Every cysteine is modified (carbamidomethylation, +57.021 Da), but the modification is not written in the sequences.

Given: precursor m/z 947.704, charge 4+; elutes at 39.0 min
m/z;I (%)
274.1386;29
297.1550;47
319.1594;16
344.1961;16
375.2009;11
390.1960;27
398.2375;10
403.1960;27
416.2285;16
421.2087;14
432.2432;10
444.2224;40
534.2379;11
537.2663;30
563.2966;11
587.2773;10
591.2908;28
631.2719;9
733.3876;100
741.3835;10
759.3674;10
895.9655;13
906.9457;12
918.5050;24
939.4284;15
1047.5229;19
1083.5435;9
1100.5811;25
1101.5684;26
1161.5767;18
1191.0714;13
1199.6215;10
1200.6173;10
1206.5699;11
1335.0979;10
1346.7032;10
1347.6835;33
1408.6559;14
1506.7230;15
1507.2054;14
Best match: TATFMPKPVFGDN[+0.9840]GSGMHVHQSIWNEGKPVFAGDK
Est. probability: 0.75
Precursor neutral mass: 3786.787 Da
Fragment ions: 319.16: y_3, 390.20: y_4, 537.27: y_5, 733.39: y_7, 918.51: y_9, 1161.58: y_11, 1347.68: y_12, 906.95: y_16^2+, 1191.07: y_22^2+, 274.14: b_3, 421.21: b_4, 403.20: b_4-H2O, 534.24: b_5-H2O, 344.20: internal PVF, 375.20: internal VFAG, 587.28: internal PVFAGD, 631.27: internal PVFGDN[+0.9840]

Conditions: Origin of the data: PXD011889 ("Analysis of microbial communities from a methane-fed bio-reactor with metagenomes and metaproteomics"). Urea lysis with sonication, reduction/alkylation, two-step trypsin digestion, high-pH reverse-phase fractionation pooled into four fractions; nanoLC (EASY-nLC 1000) C18 gradient, NSI, Q Exactive Plus data-dependent MS/MS (top 20). Sample details: organism: bioreactor microbial community (Methylocystis, Pseudoxanthomonas, Meiothermus); treatment: methane with selenate as electron acceptor. The proteins underwent trypsin digestion. For these measurements the instrument was Q Exactive Plus and fragmentation was done by HCD.